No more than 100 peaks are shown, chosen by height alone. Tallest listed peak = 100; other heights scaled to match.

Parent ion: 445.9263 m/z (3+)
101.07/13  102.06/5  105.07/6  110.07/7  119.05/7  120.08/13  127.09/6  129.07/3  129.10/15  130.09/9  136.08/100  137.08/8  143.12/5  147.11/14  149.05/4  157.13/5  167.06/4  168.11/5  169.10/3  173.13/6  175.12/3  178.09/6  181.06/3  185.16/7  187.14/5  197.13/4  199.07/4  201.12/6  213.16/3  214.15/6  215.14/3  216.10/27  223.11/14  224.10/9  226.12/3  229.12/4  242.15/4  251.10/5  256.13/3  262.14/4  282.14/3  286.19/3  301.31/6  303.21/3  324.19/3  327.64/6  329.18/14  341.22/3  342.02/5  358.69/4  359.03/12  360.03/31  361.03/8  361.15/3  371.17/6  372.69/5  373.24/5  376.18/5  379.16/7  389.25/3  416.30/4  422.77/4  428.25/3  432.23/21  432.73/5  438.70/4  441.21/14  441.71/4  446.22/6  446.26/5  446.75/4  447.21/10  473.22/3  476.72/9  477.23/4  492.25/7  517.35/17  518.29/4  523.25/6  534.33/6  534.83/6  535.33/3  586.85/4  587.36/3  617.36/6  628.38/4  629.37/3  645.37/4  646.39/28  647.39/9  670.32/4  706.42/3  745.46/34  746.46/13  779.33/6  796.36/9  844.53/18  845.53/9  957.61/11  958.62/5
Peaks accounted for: y1+ +K at 147.11, y2+ +R at 303.21, y3+ +I at 416.30, y4+ +T at 517.35, y5+ +E at 646.39, y6+ +V at 745.46, y6++ at 373.24, y7+ +V at 844.53, y7++ at 422.77, y8+ +L at 957.61, y10++ +SQ at 586.85, b2+ +YS at 251.10, b3+ +Q at 379.16, b4+ +L at 492.25, y1-H2O+ at 129.10, y1-NH3+ at 130.09, y2-NH3+ at 286.19, y5-H2O+ at 628.38, y9-H2O++ at 534.33, b3-H2O+ at 361.15, a2+ at 223.11, int LV-CO at 185.16, int TI-CO at 187.14, int TI-H2O at 197.13, int VE-CO at 201.12, int LV at 213.16, int QL-CO at 214.15, int TI at 215.14, int SQ at 216.10, int VE at 229.12, int QL at 242.15, int SQL at 329.18, int QLV at 341.22, int SQLV at 428.25, Q immonium at 101.07, E immonium at 102.06, Y immonium at 136.08, Y immonium M+1 at 137.08, y9-H2O++ M+1 at 534.83, y10++ M+1 at 587.36, y5+ M+1 at 647.39, y6+ M+1 at 746.46, y7+ M+1 at 845.53, y8+ M+1 at 958.62
Peptide: YSQLVVETIRK - 99%
Modifications: none; Monoisotopic mass: 1334.7558 Da; Backbone bonds with an ion: 10 of 10; Protein match: H1.10 linker histone (H1f10, A0A991ENW0); Position in protein: 98-108; Neutral mass: 1334.757 Da; Order not fixed by the main ion series: none

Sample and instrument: Source species: Mus musculus. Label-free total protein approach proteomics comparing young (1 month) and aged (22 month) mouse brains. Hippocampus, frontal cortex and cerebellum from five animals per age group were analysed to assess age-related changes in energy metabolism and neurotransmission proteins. Experimental condition: strain: C57BL/10J; extract: SDS lysate, MED FASP LysC and trypsin digest. The proteins had been digested by trypsin. Tandem mass spectra were obtained on Q Exactive HF by means of HCD fragmentation.